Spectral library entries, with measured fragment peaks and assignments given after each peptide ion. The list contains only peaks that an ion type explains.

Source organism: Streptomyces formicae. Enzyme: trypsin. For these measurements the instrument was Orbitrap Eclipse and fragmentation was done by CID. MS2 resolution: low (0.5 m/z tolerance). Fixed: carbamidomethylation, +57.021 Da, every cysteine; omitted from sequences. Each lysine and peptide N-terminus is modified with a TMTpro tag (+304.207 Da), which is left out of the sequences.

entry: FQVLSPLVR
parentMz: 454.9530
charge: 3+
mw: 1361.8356
Mz: [242.66, 286.22, 340.18, 342.71, 387.32, 392.23, 396.66, 440.24, 448.93, 484.29, 485.28, 571.40, 572.35, 580.33, 581.28, 679.43, 680.40, 684.46, 685.32, 792.43]
h: [146, 147, 409, 143, 63, 45, 954, 769, 192, 621, 138, 1000, 193, 449, 85, 655, 160, 319, 44, 59]
ann: ["y4++", "y5++", "b3++", "y6++", "y3", "y7++", "b4++", "b5++", "prec-H2O+++", "y4", "y4 isotope", "y5", "y5 isotope", "b2", "b2 isotope", "b3", "b3 isotope", "y6", "y6 isotope", "b4"]
Confidence: confident, 99%

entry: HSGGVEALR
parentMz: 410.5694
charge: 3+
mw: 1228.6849
Mz: [175.11, 288.19, 322.19, 359.23, 404.68, 442.21, 488.29, 489.30, 587.30, 644.38, 645.33, 701.49, 788.38]
h: [31, 39, 88, 60, 1000, 104, 183, 30, 30, 60, 25, 51, 27]
ann: ["y1", "y2", "b4++", "y3", "prec-H2O+++", "b1", "y4", "y4 isotope", "y5", "y6", "y6 isotope", "y7", "y8"]
Confidence: confident, 99%

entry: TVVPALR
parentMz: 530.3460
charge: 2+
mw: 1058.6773
Mz: [175.15, 406.30, 439.30, 456.33, 505.34, 521.29, 555.35, 604.43, 654.47, 755.50, 772.46, 885.59]
h: [144, 174, 245, 219, 161, 1000, 85, 746, 238, 71, 300, 387]
ann: ["y1", "b1", "y4-NH3", "y4", "b2", "prec-H2O++", "y5", "b3", "y6", "b5-NH3", "b5", "b6"]
Confidence: confident, 98%